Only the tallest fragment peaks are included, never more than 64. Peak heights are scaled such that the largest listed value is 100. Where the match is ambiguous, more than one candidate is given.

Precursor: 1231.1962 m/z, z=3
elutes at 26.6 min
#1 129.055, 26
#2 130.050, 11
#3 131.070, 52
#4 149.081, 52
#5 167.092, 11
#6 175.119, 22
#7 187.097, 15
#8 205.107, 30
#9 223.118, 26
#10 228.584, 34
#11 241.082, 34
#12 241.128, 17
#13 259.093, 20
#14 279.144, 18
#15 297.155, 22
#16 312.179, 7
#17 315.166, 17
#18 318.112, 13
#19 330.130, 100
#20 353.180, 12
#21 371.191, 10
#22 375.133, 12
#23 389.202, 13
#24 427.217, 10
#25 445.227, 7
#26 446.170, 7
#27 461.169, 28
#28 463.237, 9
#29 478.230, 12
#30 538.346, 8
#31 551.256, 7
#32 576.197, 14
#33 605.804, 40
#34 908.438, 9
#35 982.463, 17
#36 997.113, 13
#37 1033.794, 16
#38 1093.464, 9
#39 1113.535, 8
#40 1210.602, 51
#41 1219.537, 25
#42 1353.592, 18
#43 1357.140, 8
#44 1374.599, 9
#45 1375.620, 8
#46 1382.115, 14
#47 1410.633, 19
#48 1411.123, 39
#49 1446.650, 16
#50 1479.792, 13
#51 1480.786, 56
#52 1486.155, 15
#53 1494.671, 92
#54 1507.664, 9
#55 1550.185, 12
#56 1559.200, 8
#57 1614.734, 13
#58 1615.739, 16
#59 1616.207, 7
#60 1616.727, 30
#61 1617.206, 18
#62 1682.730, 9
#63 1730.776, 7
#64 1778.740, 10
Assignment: (+42.01)-SEAMDQPAGGPGNPRPGEGDDGSMEPGTC(+57.02)QELLHR, probability 0.99
Modifications: acetylation on the N-terminus and carbamidomethylation on C29 | Molecular formula: C148H231N47O58S3 | Calculated monoisotopic mass: 3690.5733 Da | Mass error: -1.8 ppm | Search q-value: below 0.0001 | From protein: Nck-associated protein 5-like (NCKAP5L, Q9HCH0) | Measured neutral mass: 3690.567 Da | Order taken from the database: P7-A8, P11-N13, P14-R15, P16-D21, G22-E25, G27-E31
Peak identities: 130.05 [b1] | 175.12 [y1] | 241.08 [b2-H2O] | 259.09 [b2] | 297.16 [int(QPA)] | 312.18 [y2] | 318.11 [int(AMD)] | 330.13 [b3] | 353.18 [int(QEL-H2O)] | 371.19 [int(QEL)] | 375.13 [int(MDQ)] | 446.17 [int(AMDQ)] | 461.17 [b4] | 538.35 [y4] | 576.20 [b5] | 605.80 [y10^2] | 1113.54 [y9] | 1210.60 [y10] | 1219.54 [y22^2] | 1353.59 [y25^2] | 1382.12 [y26^2] | 1410.63 [y27^2] | 1411.12 [y27^2 M+1] | 1486.16 [y29-NH3^2] | 1494.67 [y29^2] | 1507.66 [b15] | 1550.19 [y30-NH3^2] | 1614.73 [y14] | 1615.74 [y14 M+1] | 1616.21 [y31^2]

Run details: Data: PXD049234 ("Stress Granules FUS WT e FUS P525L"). The sample was sourced from Homo sapiens. The study characterises the protein content of stress granules in a neural human cell model carrying wild-type FUS or the ALS-linked FUS P525L mutant. Stress granules induced by arsenite were immunoprecipitated through GFP-tagged G3BP1, with beads-only controls, in triplicate. Conditions of this sample: material: stress granule immunoprecipitate; genotype: FUS P525L; treatment: anti-GFP pull-down (GFP-G3BP1); stress: sodium arsenite 0.5 mM. Protease used: trypsin. Spectra from Orbitrap Exploris 480, fragmentation method HCD.